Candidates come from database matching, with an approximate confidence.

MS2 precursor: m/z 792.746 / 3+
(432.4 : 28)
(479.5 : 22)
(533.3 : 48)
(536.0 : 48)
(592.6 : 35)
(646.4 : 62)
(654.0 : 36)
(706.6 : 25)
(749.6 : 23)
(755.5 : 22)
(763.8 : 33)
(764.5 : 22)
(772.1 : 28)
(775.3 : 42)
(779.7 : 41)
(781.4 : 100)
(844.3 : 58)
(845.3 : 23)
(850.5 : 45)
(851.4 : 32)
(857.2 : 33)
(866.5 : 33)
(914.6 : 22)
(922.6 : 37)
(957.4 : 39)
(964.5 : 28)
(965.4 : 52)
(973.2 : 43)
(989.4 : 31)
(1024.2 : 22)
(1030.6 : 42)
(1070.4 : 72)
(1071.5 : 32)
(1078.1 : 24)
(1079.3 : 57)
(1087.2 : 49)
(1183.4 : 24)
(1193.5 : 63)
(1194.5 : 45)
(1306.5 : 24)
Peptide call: ALKDSAEELLLNNDGFLTDLGK
Estimated probability: 0.99
Formula: C104H170N26O37
Monoisotopic mass: 2375.2220 Da
Explained intensity: 71%
Cleavages seen: 12 of 21
Observed mass: 2375.216 Da
Order not fixed by the main ion series: A1-E8, G15-F16, G21-K22
Peak labels:
(432.4 : 28) y4+
(479.5 : 22) b9++
(533.3 : 48) y5+
(536.0 : 48) b10++
(592.6 : 35) b11++
(646.4 : 62) y6+
(654.0 : 36) y12++
(706.6 : 25) b13++
(749.6 : 23) ?
(755.5 : 22) ?
(763.8 : 33) b14++
(764.5 : 22) ?
(772.1 : 28) ?
(775.3 : 42) ?
(779.7 : 41) ?
(781.4 : 100) ?
(844.3 : 58) b8+
(845.3 : 23) b8+ M+1
(850.5 : 45) y8+
(851.4 : 32) ?
(857.2 : 33) ?
(866.5 : 33) ?
(914.6 : 22) ?
(922.6 : 37) b17++
(957.4 : 39) b9+
(964.5 : 28) b18-NH3++ or b18-H2O++
(965.4 : 52) y9+
(973.2 : 43) b18++
(989.4 : 31) ?
(1024.2 : 22) ?
(1030.6 : 42) b19++
(1070.4 : 72) b10+
(1071.5 : 32) b10+ M+1
(1078.1 : 24) b20-H2O++
(1079.3 : 57) y10+
(1087.2 : 49) b20++
(1183.4 : 24) b11+
(1193.5 : 63) y11+
(1194.5 : 45) y11+ M+1
(1306.5 : 24) y12+

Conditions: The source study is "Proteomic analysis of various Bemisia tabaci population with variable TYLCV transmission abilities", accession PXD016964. Sample organism: Bemisia tabaci. Experimental condition: material: whole adult insects; medium: cotton seedlings. Digestion enzyme: trypsin. Instrument = LTQ Orbitrap Velos. MS2 resolution: low (0.5 m/z tolerance).